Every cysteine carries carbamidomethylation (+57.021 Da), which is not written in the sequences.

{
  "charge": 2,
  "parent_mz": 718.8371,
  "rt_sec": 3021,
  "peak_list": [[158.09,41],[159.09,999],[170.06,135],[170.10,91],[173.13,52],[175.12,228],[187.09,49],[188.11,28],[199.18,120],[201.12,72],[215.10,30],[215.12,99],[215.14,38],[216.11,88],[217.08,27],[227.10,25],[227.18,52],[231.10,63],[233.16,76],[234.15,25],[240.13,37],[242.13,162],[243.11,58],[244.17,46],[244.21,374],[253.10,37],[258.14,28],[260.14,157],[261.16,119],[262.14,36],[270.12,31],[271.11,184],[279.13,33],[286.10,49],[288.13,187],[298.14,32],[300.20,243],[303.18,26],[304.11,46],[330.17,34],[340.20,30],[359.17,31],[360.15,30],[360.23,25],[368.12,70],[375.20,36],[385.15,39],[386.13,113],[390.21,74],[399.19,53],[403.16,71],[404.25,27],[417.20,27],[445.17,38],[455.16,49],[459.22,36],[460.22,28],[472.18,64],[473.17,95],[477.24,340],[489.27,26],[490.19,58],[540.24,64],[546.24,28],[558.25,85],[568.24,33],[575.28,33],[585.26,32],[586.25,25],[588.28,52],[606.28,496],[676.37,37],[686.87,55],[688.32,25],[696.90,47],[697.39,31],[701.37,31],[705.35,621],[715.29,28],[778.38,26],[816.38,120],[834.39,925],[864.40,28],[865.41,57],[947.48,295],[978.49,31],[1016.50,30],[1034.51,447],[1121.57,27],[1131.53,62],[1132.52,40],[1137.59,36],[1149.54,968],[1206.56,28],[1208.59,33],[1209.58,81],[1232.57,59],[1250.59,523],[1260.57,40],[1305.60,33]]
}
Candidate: WTDSLEVESSQR
Reliability: secure, 99%
PTMs: none | Bond coverage: 11 of 11 | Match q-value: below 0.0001 | Protein match: 26S proteasome non-ATPase regulatory subunit 14, putative (EHI_164750, C4M1W8) | Order taken from the database: none
Peak annotations: y1-NH3 (158.09); immonium W (159.09); int SL-CO (173.13); y1 (175.12); int SL (201.12); int TD (217.08); a2 (260.14); b2-H2O (270.12); int TDS-H2O (286.10); b2 (288.13); y2 (303.18); int TDS (304.11); int SLE (330.17); b3-H2O (385.15); y3 (390.21); b3 (403.16); int TDSL (417.20); y4-NH3 (460.22); b4-H2O (472.18); y4 (477.24); b4 (490.19); b5-H2O (585.26); y5-H2O (588.28); y5 (606.28); y6 (705.35); y7-H2O (816.38); y7 (834.39); y8 (947.48); y9-H2O (1016.50); y9 (1034.51); y10-H2O (1131.53); y10-NH3 (1132.52); y10 (1149.54); y11-H2O (1232.57); y11 (1250.59)

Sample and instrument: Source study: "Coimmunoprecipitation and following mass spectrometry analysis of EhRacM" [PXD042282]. The sample derives from Entamoeba histolytica HM-1:IMSS. Experimental condition: strain: HM-1:IMSS; material: trophozoites; genotype: empty vector (pEhEx-HA mock); treatment: DSP crosslinking; medium: BIS medium; extract: anti-HA co-immunoprecipitation eluate. Protease for the digest: trypsin. Instrument for these spectra: Orbitrap Fusion Lumos.